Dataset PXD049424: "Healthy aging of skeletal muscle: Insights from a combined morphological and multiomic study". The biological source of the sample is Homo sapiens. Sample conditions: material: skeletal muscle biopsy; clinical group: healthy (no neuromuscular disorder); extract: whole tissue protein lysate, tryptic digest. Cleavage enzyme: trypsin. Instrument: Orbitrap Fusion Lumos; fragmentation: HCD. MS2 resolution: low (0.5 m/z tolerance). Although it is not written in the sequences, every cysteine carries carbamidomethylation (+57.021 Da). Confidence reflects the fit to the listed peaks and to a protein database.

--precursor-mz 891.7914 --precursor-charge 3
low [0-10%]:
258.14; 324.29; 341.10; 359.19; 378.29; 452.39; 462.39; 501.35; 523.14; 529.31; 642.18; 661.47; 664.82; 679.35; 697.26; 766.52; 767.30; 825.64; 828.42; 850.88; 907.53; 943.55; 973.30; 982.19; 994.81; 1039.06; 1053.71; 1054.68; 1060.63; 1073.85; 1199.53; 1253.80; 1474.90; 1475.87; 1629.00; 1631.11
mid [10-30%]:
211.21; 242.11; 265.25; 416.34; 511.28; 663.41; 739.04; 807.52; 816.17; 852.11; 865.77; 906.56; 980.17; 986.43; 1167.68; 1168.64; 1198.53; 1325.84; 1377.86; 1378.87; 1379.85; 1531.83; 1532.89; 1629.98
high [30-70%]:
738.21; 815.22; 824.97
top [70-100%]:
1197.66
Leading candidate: APCTVSVLDTPGPPIN[Deamidated]FVFEDIRK
Posterior probability: 0.75
Other possibilities: none in contention
Explained peaks:
| m/z | ion |
|---|---|
| 265.25 | b_5++ |
| 416.34 | y_3 |
| 501.35 | a_5 |
| 511.28 | b_5-H2O |
| 529.31 | b_5 |
| 738.21 | y_12++ |
| 807.52 | y_6 |
| 815.22 | y_14++ |
| 828.42 | b_8 |
| 906.56 | y_7 |
| 907.53 | y_7 13C |
| 943.55 | b_9 |
| 980.17 | y_17++ |
| 1053.71 | y_8 |
| 1168.64 | y_9 |
| 1378.87 | y_11 |
| 1379.85 | y_11 13C |
| 1629.98 | y_14 |
| 1631.11 | y_14 13C |